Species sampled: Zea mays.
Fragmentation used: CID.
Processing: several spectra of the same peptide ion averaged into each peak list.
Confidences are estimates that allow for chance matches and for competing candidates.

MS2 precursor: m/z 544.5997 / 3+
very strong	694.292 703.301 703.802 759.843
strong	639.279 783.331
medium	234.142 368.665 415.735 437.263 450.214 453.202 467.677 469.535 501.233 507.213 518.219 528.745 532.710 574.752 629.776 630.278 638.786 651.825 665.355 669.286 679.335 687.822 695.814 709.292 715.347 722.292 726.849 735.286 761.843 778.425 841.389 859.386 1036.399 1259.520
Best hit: LLEQIDHNC[Carbamidomethyl]AGFSK
Est. probability: 0.99
Modifications: carbamidomethylation on C9; Elemental formula: C70H110N20O23S; Theoretical neutral mass: 1630.7773 Da; Residues whose order the peaks leave open: D6-H7, C9-F12, S13-K14
What each peak is: {"y2": 234.142, "y9(2+)": 518.219, "y10(2+)": 574.752, "y11-H2O(2+)": 629.776, "y11-NH3(2+)": 630.278, "y11(2+)": 638.786, "y6": 669.286, "y12-H2O(2+)": 694.292, "y12(2+)": 703.301, "y12(2+) 13C": 703.802, "y13(2+)": 759.843, "y7": 783.331, "y11-NH3": 1259.520}